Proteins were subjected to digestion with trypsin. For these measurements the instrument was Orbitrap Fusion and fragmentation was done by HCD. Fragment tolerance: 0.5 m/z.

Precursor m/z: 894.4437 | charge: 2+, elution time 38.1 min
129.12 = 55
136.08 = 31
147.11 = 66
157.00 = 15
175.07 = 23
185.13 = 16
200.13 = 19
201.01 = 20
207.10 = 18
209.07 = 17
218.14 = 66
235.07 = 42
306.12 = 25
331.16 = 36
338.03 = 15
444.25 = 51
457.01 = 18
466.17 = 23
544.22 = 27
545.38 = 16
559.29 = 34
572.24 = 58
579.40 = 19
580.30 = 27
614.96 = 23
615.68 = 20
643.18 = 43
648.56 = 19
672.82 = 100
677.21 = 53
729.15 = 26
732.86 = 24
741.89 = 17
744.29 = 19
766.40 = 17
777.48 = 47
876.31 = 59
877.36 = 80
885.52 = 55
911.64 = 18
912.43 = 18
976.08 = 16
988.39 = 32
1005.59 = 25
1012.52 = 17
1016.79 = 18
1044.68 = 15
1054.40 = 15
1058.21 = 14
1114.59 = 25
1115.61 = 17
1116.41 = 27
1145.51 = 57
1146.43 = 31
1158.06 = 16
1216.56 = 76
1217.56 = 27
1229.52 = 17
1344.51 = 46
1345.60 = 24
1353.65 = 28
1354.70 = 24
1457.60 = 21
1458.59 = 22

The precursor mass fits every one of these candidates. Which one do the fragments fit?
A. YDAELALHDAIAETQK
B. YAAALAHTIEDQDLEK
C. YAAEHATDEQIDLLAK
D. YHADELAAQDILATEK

C, peptide YAAEHATDEQIDLLAK. Matched b and y ions per candidate: 3 for A, 10 for B, 25 for C and 5 for D.

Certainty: 0.99
Peak identities: {"672.82": "b12++", "1216.56": "y11", "218.14": "y2", "147.11": "y1", "572.24": "b5", "1145.51": "y10", "885.52": "prec-H2O++", "129.12": "y1-H2O", "677.21": "y12++", "444.25": "y4", "777.48": "y14++", "1344.51": "b12", "643.18": "b6", "235.07": "b2", "331.16": "y3", "559.29": "y5", "988.39": "b9", "1146.43": "y10 M+1", "1353.65": "y12", "544.22": "a5", "1116.41": "b10", "1217.56": "y11 M+1", "306.12": "b3", "732.86": "y13-H2O++", "1354.70": "y12 M+1", "1345.60": "b12 M+1", "1458.59": "b13 M+1", "1457.60": "b13", "201.01": "y2-NH3", "744.29": "b7", "200.13": "y2-H2O", "912.43": "y8-NH3", "207.10": "a2", "741.89": "y13++", "1229.52": "b11"}